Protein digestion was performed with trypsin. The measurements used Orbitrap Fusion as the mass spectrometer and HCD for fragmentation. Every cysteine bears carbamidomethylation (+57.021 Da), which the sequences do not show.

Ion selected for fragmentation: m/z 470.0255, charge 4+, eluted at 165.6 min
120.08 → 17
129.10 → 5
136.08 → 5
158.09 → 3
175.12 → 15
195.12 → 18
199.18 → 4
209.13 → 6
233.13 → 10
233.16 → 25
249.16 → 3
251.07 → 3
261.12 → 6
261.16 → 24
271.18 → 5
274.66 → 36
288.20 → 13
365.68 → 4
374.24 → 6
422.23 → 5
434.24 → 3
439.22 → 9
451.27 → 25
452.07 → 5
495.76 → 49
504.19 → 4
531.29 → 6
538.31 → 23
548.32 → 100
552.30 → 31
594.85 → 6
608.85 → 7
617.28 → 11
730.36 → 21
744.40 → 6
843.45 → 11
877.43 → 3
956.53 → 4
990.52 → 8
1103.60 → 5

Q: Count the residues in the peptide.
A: 15 residues.

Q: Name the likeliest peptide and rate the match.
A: LFILNHHDLLIPYLR
How sure: confident, 99%

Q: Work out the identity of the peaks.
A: F immonium (120.08); Y immonium (136.08); y(1)-NH3 (158.09); y(1) (175.12); internal-PY-CO (233.13); a(2) (233.16); internal-PY (261.12); b(2) (261.16); y(2)-NH3 (271.18); y(4)++ (274.66); y(2) (288.20); b(3) (374.24); y(3)-NH3 (434.24); y(3) (451.27); b(8)++ (495.76); internal-NHHD (504.19); y(4)-NH3 (531.29); y(4) (548.32); b(9)++ (552.30); b(10)++ (608.85); b(8) (990.52); b(9) (1103.60)

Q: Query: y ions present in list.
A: y1, y2, y3 and y4.

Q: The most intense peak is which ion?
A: The peak at m/z 548.32 is assigned to y(4), which represents the last 4 residues (PYLR), charge 1+.

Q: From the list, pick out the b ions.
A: b2, b3, b8, b9 and b10.

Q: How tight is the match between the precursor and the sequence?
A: Computed m/z 470.0254, giving +0.3 ppm error.